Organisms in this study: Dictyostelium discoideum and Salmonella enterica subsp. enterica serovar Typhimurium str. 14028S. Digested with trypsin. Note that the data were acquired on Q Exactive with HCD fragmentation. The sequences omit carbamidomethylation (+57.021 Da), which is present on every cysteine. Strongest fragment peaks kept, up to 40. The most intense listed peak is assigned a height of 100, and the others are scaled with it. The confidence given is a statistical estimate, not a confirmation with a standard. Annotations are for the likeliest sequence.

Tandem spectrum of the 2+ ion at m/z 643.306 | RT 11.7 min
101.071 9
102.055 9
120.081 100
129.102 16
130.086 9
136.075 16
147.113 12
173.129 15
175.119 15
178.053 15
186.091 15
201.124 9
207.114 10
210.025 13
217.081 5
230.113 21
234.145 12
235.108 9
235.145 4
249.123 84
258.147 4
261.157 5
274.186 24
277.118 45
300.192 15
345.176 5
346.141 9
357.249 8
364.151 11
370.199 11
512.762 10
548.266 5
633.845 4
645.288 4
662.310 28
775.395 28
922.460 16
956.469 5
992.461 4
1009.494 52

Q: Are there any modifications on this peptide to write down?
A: Nope.

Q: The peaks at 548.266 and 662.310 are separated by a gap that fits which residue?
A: The gap comes to 114.044. The residue that fits is asparagine (N), residue mass 114.043.

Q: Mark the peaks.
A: y1 (147.113), y2 (234.145), y5 (548.266), y6 (662.310), y7 (775.395), y8 (922.460), y9 (1009.494), b2 (277.118), b3 (364.151), y1-H2O (129.102), y1-NH3 (130.086), y3-H2O (345.176), y6-NH3 (645.288), y9-NH3 (992.461), b3-H2O (346.141), a2 (249.123), internal-SF-CO (207.114), internal-ES (217.081), internal-SF (235.108), Imm-E (102.055), Imm-F (120.081)

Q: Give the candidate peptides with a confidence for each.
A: FESFINNAESK (0.99)

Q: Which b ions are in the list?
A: b2 and b3.

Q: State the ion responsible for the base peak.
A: m/z 120.081 is identified as Imm-F, representing the immonium ion of phenylalanine.